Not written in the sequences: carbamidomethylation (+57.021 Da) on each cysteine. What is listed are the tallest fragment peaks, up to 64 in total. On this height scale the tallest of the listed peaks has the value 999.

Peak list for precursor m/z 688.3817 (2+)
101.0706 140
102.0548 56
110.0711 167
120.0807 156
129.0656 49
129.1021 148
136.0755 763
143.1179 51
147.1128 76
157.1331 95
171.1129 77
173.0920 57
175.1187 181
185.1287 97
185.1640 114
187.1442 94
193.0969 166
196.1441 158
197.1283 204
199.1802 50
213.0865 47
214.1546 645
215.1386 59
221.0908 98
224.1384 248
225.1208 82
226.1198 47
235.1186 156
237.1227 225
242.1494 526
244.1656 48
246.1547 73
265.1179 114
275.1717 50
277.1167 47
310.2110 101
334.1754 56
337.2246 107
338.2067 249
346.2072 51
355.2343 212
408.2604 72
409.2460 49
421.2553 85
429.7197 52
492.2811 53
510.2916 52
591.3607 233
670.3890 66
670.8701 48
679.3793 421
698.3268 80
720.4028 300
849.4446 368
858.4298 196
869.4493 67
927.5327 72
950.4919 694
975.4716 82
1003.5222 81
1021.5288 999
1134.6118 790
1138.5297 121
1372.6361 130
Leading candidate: QLIATEEGLFVR [almost certain, 99%]
Modifications: none
Elemental formula: C62H102N16O19
Theoretical neutral mass: 1374.7507 Da
Error: -1.4 ppm
Share of listed intensity explained: 63%
Cleavages seen: 8 of 11
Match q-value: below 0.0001
Stretches of unproven order: Q1-L2, G8-L9, F10-V11
Peak assignments:
175.12 → y1 +R
421.26 → y3 +FV
591.36 → y5 +GL
720.40 → y6 +E
849.44 → y7 +E
950.49 → y8 +T
1021.53 → y9 +A
1134.61 → y10 +I
242.15 → b2 +QL
355.23 → b3 +I
1003.52 → y9-H2O
224.14 → b2-H2O
225.12 → b2-NH3
337.22 → b3-H2O
338.21 → b3-NH3
408.26 → b4-H2O
409.25 → b4-NH3
510.29 → b5-NH3
101.07 → a1
214.15 → a2
679.38 → prec-H2O 2+
143.12 → internal GL-CO
157.13 → internal IA-CO
171.11 → internal GL
173.09 → internal AT
185.13 → internal IA
102.05 → imm. E
120.08 → imm. F

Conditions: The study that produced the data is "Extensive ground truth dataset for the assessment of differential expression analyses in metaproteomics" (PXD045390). Digest: trypsin. MS2 spectra: HCD, acquired on Orbitrap Exploris 480.